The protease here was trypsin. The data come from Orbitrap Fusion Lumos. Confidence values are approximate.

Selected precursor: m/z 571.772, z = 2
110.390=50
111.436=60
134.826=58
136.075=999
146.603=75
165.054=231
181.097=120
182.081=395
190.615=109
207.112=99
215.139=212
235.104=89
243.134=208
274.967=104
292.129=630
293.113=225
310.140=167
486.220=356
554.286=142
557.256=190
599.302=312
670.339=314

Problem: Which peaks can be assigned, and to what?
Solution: imm Y 136.075, y1 182.081, a2 215.139, b2 243.134, y2-H2O 292.129, y2-NH3 293.113, y2 310.140, b4 486.220, b5 599.302, b6 670.339

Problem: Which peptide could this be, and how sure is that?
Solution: LEENIAYQY (confidence 0.99)

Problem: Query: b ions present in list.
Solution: b2, b4, b5 and b6.